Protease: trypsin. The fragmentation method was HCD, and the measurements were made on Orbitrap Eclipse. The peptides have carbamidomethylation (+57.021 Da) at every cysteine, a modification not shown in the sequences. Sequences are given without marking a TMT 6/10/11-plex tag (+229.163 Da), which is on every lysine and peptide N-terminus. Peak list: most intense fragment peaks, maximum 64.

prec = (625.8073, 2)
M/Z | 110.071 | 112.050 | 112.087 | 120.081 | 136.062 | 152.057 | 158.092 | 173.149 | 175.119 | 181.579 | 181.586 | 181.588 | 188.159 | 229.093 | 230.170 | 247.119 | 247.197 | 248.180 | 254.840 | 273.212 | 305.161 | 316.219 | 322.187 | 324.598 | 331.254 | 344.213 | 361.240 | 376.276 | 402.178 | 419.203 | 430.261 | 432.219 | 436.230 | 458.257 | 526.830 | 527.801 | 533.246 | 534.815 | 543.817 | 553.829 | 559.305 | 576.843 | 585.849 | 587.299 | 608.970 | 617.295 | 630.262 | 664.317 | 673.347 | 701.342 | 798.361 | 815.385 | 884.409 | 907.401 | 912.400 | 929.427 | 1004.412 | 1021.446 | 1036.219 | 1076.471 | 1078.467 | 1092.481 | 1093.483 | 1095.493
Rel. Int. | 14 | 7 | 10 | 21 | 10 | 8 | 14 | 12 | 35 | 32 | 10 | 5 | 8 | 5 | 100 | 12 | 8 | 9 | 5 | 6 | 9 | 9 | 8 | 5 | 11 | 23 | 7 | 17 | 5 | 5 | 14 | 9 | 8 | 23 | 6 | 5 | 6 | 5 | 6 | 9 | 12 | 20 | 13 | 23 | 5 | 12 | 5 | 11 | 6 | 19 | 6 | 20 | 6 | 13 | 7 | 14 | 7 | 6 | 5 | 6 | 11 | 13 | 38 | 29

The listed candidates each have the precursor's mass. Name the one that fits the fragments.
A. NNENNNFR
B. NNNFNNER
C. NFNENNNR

The answer is A, NNENNNFR. Number of matched b and y ions: 11 for A, 4 for B and 3 for C.

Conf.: 99%
Peaks accounted for: 230.17 -> cleaved tag, 175.12 -> y1, 587.30 -> b3, 458.26 -> b2, 344.21 -> b1, 120.08 -> Imm-F, 815.39 -> b5, 701.34 -> b4, 929.43 -> b6, 430.26 -> a2, 158.09 -> y1-NH3, 907.40 -> y7, 559.31 -> a3, 617.30 -> precursor-NH3^2, 664.32 -> y5, 112.09 -> Imm-R-NH3, 305.16 -> y2-NH3, 316.22 -> a1, 322.19 -> y2, 436.23 -> y3, 912.40 -> b6-NH3, 798.36 -> b5-NH3, 533.25 -> y4-NH3, 673.35 -> a4, 419.20 -> y3-NH3